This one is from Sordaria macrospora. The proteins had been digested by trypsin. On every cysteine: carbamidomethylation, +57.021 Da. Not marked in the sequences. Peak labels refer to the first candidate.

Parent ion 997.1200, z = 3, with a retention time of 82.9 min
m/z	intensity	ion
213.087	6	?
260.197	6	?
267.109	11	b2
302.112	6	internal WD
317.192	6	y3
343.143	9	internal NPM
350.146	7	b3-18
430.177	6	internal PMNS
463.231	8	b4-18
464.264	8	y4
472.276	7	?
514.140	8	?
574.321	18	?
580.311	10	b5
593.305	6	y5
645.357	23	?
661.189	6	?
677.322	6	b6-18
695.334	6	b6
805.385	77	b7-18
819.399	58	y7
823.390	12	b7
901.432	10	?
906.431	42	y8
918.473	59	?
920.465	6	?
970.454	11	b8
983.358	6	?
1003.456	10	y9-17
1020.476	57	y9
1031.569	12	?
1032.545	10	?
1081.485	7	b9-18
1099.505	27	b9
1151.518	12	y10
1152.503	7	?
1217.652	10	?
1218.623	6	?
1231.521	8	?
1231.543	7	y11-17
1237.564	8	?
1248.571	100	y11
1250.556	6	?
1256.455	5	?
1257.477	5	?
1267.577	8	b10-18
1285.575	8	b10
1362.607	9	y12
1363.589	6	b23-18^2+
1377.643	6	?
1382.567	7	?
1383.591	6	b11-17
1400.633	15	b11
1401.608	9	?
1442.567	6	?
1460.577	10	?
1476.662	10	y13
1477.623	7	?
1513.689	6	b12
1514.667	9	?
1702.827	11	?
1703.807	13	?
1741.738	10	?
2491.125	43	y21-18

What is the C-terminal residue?
That is arginine (R).

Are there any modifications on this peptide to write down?
None.

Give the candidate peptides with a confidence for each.
EHTLVDQFEWDINNPMNSPEEFAAR
ID confidence: near certain
Runners-up: nothing close

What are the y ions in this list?
y3, y4, y5, y7, y8, y9, y10, y11, y12 and y13.

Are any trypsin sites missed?
None.